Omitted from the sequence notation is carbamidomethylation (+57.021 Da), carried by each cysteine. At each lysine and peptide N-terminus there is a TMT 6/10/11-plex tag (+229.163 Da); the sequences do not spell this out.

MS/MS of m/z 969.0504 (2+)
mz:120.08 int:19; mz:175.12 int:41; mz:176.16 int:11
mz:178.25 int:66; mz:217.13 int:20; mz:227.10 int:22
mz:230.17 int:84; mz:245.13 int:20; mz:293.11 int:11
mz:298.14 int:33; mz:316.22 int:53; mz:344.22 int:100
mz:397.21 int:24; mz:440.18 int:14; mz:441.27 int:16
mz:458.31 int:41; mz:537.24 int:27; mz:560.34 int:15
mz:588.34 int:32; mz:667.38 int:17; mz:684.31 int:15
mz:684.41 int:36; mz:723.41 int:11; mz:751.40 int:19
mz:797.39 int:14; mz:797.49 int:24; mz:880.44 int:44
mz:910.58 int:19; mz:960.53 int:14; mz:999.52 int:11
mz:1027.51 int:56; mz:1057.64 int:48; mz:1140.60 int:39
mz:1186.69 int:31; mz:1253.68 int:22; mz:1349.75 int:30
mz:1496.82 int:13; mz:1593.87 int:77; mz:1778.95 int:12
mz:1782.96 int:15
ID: NPFYEFLLPEAVLR - high, 99%
PTMs: only the fixed ones
Formula: C91[13C]4H142N19[15N]O23
Precursor error: +10.4 ppm
Bonds covered: 10 of 13
Protein match: 3'-5' exonuclease DinG (dinG, B8FZZ1)
Precursor neutral mass: 1936.086 Da
Ions assigned:
y1+	175.12
y4+	458.31
y6+	684.41
y7+	797.49
y8+	910.58
y9+	1057.64
y10+	1186.69
y11+	1349.75
y12+	1496.82
y13+	1593.87
b1+	344.22
b2+	441.27
b3+	588.34
b4+	751.40
b5+	880.44
b6+	1027.51
b7+	1140.60
b8+	1253.68
y6-NH3+	667.38
a1+	316.22
a3+	560.34
a4+	723.41
a6+	999.52
prec-NH3++	960.53
internal PF-CO	217.13
internal PE	227.10
internal PF	245.13
internal YE	293.11
internal PEA	298.14
internal PEAV	397.21
internal FYE	440.18
internal PFYE	537.24
internal PFYEF	684.31
internal PFYEFL	797.39
immonium F	120.08
whole tag	230.17

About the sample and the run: Origin (species): Desulfitobacterium hafniense DCB-2. Sample details: strain: DCB-2; material: cells; extract: OFF-Gel peptide fraction; fraction: 02. Digestion of the proteins employed trypsin. The spectra come from Orbitrap Fusion Lumos, and fragmentation was by HCD.